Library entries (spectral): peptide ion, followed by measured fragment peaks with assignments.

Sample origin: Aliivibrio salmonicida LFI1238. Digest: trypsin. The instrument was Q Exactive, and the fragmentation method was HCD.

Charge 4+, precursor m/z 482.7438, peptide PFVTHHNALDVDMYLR
136.076	319	Imm-Y
143.118	38	?
147.113	60	?
155.118	67	?
156.113	53	?
157.134	157	int AL-CO
158.092	95	y1-NH3
159.113	148	?
171.076	77	?
172.115	167	?
175.119	599	y1
176.107	51	?
183.113	31	int VT-H2O
185.128	45	int AL
185.165	999	?
187.108	126	int DV-CO
187.144	40	?
200.140	73	?
201.123	42	int VT
203.121	55	?
213.160	390	?
215.103	96	int DV
216.098	31	?
217.136	773	a2
219.080	90	int DM-CO
221.128	70	?
231.116	73	?
233.165	117	?
239.114	46	int TH
245.130	467	b2
247.074	38	int DM
249.123	85	?
249.160	111	?
252.109	56	int HN
261.159	48	?
267.116	63	int MY-CO
271.176	130	y2-NH3
274.187	50	?
288.203	455	y2
295.111	33	int MY
302.135	45	?
303.214	83	?
344.198	137	b3
360.185	32	b6++
371.204	36	?
378.190	30	b10+++
387.151	31	?
389.250	128	?
392.200	41	?
412.723	59	?
413.218	46	?
417.206	219	b7++
421.728	177	?
426.720	32	?
438.727	123	?
451.266	774	y3
452.725	440	b8++
486.256	133	?
495.263	352	?
504.278	45	?
509.267	83	b9++
526.310	150	?
532.283	50	?
533.308	38	?
542.799	56	?
551.258	100	?
551.804	133	?
558.269	42	b10-NH3++
566.780	498	b10++
582.306	476	b5
584.305	37	?
589.285	47	?
600.834	38	?
601.336	41	?
608.320	33	?
617.323	110	?
627.357	136	?
651.347	80	?
660.320	32	?
673.828	52	b12++
674.331	58	b12++ iso1
679.320	45	y5-H2O
686.344	37	?
688.316	50	?
697.333	269	y5
701.430	56	?
719.359	39	b6
741.399	240	?
789.364	78	?
792.477	58	?
824.434	37	?
825.421	42	?
842.448	403	?
888.432	121	?
972.498	51	?
989.516	431	?
1003.457	32	?
1035.502	68	?
1102.609	64	?
1132.558	42	b10
How sure: 99%

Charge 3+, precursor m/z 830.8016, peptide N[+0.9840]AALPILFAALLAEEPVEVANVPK
171.112	34	?
175.119	85	?
183.149	129	?
185.128	57	?
186.087	77	?
187.071	587	b2
197.128	79	?
199.180	30	?
200.139	27	?
201.087	78	?
201.123	25	?
211.144	155	?
213.087	141	?
215.138	64	?
217.133	29	?
225.123	23	?
226.155	66	y2-H2O
227.175	63	?
229.118	83	?
235.107	24	?
242.150	27	?
243.133	30	?
244.165	314	y2
256.165	24	int AAL
257.124	108	?
258.108	999	b3
259.092	36	?
282.180	23	int ALP
286.139	26	?
290.150	35	int FAA
300.155	70	int EVA
314.170	26	int LAE
324.227	186	int LPI
326.171	147	int EPV
329.181	25	?
330.129	33	int AEE
341.218	23	?
343.197	60	a4
357.176	25	?
358.211	23	?
360.155	37	?
371.192	95	b4
372.122	79	?
384.224	31	int VANV
395.265	29	int ALPI
397.246	22	?
403.233	89	int LFAA
425.238	115	int PVEV
447.221	23	?
457.211	59	?
466.301	26	?
471.296	126	int PILF
477.277	29	?
485.206	74	?
496.275	59	int PVEVA
500.286	33	?
511.288	26	y5-NH3
516.317	76	?
528.314	92	y5
542.334	95	int PILFA
569.375	59	?
585.375	28	?
593.338	23	?
610.320	101	int PVEVAN
613.369	215	int PILFAA
627.382	81	y6
629.401	63	?
668.444	24	?
698.464	22	?
708.364	85	?
709.386	169	?
726.452	169	?
756.424	102	y7
796.536	28	?
797.492	76	?
825.500	36	?
839.534	69	?
841.481	27	b8
868.401	23	?
908.482	64	?
910.566	94	?
952.546	223	y9
952.630	28	?
967.475	26	?
968.072	29	?
983.551	60	b10
1005.085	27	?
1023.509	28	?
1039.614	26	?
1081.586	65	y10
1096.644	23	b11
1180.749	26	?
1191.640	27	?
1210.631	88	y11
1281.667	117	y12
1309.787	22	?
1310.787	27	?
1394.746	66	y13
1397.747	22	?
2148.001	24	?
How sure: 95%

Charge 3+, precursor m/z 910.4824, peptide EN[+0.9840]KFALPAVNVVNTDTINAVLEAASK
197.128	109	int TI-H2O
199.071	112	?
199.181	62	?
201.124	109	?
211.144	124	int LP
213.159	87	int VL
214.118	616	int VN
215.139	117	int TI
216.098	216	int NT
216.134	56	y2-H2O
217.082	118	a2
219.113	156	int FA
226.119	138	?
228.134	161	int IN
229.118	108	?
234.145	279	y2
243.134	144	int LE
244.130	114	y5-H2O++
245.129	141	?
260.197	54	?
268.165	436	int PAV
285.155	302	int AVN
300.119	97	?
300.155	102	?
305.182	313	y3
313.113	84	int NTD-H2O
313.187	336	int VNV
314.171	108	int LEA
331.125	91	int NTD
332.197	53	int FAL
337.151	155	?
353.219	95	int ALPA
355.160	201	b3-H2O
365.183	133	?
373.172	136	b3
376.219	413	y4
382.208	591	int PAVN
383.191	59	?
400.220	53	int TINA
414.162	160	?
415.143	52	?
432.172	52	int NTDT
453.282	115	?
464.251	141	?
477.258	54	b9-H2O++
481.276	575	int PAVNV
484.219	101	?
486.264	120	b9++
490.301	169	?
495.293	95	?
502.230	161	b4-H2O
505.262	394	y5
520.241	115	b4
527.246	56	?
534.280	52	b10-H2O++
534.775	122	b10-NH3++
543.284	380	b10++
563.320	109	?
573.266	168	b5-H2O
578.821	60	?
580.345	239	int PAVNVV
584.316	155	?
591.279	115	b5
592.818	105	b11++
618.346	686	y6
658.356	198	?
686.350	590	b6-H2O
694.387	53	?
704.359	672	b6
717.414	410	y7
731.340	53	?
788.451	422	y8
812.377	101	?
849.426	54	b16-NH3++
854.439	316	b8-H2O
872.451	278	b8
902.493	999	y9
929.429	192	?
953.505	143	b9-H2O
971.523	347	b9
1011.512	106	?
1015.576	348	y10
1067.540	145	?
1085.562	435	b10
1116.626	377	y11
1123.538	53	?
1133.634	108	?
1151.646	54	?
1166.616	107	b11-H2O
1184.635	180	b11
1231.653	499	y12
1283.704	134	b12
1314.690	98	y13-H2O
1332.701	408	y13
1428.738	148	y14-H2O
1429.722	315	y14-NH3
1446.746	676	y14
1527.805	53	y15-H2O
1528.789	143	y15-NH3
1545.809	355	y15
How sure: 95%

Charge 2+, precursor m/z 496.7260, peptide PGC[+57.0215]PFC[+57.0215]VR
70.066	999	Imm-P
72.081	88	Imm-V
74.061	24	?
75.056	21	?
75.371	13	?
84.045	33	?
84.081	41	?
86.097	246	?
87.056	18	?
88.040	16	?
92.173	11	?
101.071	67	?
102.055	20	?
110.072	38	?
112.087	15	Imm-R-NH3
116.017	19	?
120.081	52	Imm-F
127.087	119	a2
129.102	68	?
130.086	19	?
133.043	437	Imm-C(cam)
136.076	137	?
147.113	31	?
155.081	291	b2
158.092	15	y1-NH3
172.108	64	?
175.119	109	y1
183.113	11	?
187.144	85	?
190.064	20	int GC[+57.0215]-CO
200.139	22	?
204.134	11	?
213.070	21	?
215.139	21	?
217.134	21	int PF-CO
218.059	15	int GC[+57.0215]
224.103	26	?
226.155	17	?
228.134	11	?
241.064	12	?
244.165	65	?
245.128	11	int PF
249.159	70	?
260.106	10	int C[+57.0215]V
262.152	13	?
274.187	27	y2
287.117	210	a3
315.112	228	b3
339.673	52	y5++
355.197	11	?
405.159	31	int C[+57.0215]PF
410.683	29	?
417.191	15	y3-NH3
419.689	26	y6++
434.217	42	y3
581.286	49	y4
587.336	12	?
661.315	19	y5-NH3
678.339	300	y5
776.394	10	?
838.372	28	y6
895.391	68	y7
How sure: 99%